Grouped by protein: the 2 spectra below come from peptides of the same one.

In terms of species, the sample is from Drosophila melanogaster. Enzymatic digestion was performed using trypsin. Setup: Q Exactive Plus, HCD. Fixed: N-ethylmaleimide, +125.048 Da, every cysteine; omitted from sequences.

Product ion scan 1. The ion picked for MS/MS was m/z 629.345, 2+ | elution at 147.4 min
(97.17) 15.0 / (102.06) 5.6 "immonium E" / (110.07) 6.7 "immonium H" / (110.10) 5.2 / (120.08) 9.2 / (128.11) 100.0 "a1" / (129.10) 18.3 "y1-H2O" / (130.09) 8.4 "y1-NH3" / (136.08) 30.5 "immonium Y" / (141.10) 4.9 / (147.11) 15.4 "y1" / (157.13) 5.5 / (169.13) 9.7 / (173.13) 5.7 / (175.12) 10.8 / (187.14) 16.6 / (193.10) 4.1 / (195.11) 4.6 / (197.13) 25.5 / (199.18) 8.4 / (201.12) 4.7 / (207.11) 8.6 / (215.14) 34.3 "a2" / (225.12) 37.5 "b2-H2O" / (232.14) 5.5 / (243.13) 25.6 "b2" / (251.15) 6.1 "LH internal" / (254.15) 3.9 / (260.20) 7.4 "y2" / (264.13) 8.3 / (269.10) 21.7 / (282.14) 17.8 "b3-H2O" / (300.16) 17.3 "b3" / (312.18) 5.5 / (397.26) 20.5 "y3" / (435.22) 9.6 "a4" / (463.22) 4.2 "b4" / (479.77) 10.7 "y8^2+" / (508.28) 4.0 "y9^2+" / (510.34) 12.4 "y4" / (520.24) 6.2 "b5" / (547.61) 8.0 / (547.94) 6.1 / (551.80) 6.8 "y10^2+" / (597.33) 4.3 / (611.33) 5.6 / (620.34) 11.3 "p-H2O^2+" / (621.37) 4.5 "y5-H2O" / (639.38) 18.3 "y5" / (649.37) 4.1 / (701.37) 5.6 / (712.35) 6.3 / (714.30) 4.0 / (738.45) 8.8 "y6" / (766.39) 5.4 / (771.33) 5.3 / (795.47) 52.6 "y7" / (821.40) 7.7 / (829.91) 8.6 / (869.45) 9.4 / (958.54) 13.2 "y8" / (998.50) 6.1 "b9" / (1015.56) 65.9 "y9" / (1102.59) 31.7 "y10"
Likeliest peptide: [Acetyl]-LSGYGVELHLK [0.90]

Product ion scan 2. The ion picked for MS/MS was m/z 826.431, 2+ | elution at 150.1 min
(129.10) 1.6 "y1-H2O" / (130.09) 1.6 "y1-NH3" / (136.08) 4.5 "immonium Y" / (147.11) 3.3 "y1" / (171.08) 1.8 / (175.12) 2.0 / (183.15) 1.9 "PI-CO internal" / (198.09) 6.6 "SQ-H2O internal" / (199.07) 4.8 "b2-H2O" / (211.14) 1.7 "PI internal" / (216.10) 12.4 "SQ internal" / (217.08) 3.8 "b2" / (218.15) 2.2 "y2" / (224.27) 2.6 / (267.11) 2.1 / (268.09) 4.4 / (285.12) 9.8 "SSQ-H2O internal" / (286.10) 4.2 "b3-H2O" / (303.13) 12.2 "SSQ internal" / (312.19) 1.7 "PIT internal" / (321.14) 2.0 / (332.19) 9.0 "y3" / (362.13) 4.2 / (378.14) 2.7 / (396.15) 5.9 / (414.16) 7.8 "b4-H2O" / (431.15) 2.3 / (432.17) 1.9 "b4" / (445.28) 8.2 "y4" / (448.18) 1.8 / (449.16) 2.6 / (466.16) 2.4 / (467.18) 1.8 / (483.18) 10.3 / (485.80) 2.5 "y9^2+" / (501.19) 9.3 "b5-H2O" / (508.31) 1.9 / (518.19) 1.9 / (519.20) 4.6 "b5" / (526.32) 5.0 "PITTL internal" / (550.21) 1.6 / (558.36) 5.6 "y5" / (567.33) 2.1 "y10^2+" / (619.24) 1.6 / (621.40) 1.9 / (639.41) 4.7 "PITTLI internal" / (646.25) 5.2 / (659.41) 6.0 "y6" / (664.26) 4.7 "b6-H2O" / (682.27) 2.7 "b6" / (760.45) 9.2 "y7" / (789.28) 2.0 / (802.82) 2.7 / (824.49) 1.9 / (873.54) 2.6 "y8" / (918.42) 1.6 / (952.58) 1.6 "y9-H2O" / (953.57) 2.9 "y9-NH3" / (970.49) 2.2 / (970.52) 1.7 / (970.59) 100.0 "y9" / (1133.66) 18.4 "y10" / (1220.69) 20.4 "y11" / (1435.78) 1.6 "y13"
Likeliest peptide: ESSQSYPITTLINAK [0.99]

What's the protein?
UDP-glucose:glycoprotein glucosyltransferase (Uggt, Q09332).